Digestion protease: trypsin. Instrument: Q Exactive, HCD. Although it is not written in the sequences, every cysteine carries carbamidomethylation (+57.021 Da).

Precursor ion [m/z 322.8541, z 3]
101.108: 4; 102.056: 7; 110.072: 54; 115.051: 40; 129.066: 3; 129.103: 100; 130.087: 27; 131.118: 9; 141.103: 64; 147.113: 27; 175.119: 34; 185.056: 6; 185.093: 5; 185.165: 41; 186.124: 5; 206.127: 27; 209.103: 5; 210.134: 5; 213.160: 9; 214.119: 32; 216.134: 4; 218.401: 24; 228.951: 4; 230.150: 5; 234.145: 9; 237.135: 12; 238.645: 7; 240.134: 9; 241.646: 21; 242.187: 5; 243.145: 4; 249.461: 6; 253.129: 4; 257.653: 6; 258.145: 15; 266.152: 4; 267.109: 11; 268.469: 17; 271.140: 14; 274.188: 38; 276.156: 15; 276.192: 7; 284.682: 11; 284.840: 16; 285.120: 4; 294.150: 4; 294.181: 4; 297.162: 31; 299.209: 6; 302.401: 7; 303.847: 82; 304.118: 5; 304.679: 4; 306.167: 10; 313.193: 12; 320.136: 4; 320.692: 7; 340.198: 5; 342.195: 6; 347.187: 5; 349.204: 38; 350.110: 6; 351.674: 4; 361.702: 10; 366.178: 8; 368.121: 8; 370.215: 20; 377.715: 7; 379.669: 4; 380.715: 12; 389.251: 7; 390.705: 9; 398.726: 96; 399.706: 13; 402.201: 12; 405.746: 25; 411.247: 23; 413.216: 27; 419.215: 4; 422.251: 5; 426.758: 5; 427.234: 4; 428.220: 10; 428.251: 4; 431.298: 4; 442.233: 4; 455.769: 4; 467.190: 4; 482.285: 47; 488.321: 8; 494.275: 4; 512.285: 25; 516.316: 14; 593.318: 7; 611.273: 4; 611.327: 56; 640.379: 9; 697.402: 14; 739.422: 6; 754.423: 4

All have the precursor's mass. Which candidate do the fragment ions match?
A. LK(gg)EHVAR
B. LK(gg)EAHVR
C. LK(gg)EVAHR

The answer is B.

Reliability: 99%
Fragment assignments: {"Imm-E": 102.06, "Imm-H": 110.07, "y1": 175.12, "y3²⁺": 206.13, "y4²⁺": 241.65, "y2": 274.19, "y5-H2O²⁺": 297.16, "y5²⁺": 306.17, "b5²⁺": 347.19, "y3": 411.25, "y6²⁺": 427.23, "y4": 482.29, "y5-H2O": 593.32, "y5": 611.33}